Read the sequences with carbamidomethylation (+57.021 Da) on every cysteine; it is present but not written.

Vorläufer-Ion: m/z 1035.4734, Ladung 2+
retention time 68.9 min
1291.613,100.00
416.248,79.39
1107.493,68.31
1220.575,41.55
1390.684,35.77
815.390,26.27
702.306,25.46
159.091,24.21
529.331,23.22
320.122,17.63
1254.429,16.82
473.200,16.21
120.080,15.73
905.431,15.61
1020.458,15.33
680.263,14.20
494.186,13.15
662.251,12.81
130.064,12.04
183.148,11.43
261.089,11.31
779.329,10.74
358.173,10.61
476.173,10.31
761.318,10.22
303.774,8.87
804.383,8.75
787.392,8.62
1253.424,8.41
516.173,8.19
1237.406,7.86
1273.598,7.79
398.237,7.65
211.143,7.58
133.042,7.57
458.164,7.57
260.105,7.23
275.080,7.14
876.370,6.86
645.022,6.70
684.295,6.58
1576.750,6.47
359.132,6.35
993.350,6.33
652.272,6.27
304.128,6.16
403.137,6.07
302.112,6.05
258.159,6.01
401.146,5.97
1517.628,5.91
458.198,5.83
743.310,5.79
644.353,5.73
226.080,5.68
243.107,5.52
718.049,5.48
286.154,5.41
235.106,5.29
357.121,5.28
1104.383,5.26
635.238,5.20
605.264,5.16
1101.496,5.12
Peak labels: 416.248: y4, 529.331: y5 +L, 644.353: y6 +D, 804.383: y7 +C, 905.431: y8 +T, 1020.458: y9 +D, 1107.493: y10 +S, 1220.575: y11 +L, 1291.613: y12 +A, 1390.684: y13 +V, 1576.750: y14 +W, 494.186: b5, 680.263: b6 +W, 779.329: b7 +V, 398.237: y4-H2O, 1273.598: y12-H2O, 304.128: b3-H2O, 476.173: b5-H2O, 662.251: b6-H2O, 761.318: b7-H2O, 652.272: a6, 183.148: internal LP-CO, 211.143: internal LP, 235.106: internal SF, 258.159: internal WV-CO, 286.154: internal WV, 302.112: internal DW, 320.122: internal FGD, 359.132: internal GDW, 458.198: internal GDWV, 120.080: Imm-F, 133.042: Imm-C(cam), 159.091: Imm-W
Rank 1: SSFGDWVALSDTCDLPTAK (confidence 99%)
Mass error: -4.3 ppm
Protein: Bifunctional purine biosynthesis protein ATIC (LOC116304669, A0A6P8ITK9)
Precursor neutral mass: 2068.932 Da
Termini: one end was not made by the enzyme
Order not fixed by the main ion series: S1-D5, P16-K19

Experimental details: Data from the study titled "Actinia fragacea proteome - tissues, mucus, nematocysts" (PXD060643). Taxonomy: Actinia fragacea. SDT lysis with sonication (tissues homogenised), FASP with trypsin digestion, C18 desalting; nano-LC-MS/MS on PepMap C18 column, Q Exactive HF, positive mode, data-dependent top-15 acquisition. Conditions of this sample: extract: SDT buffer protein extract, trypsin digest. Enzyme used for proteolysis: trypsin. Recorded with HCD fragmentation (instrument: Q Exactive HF).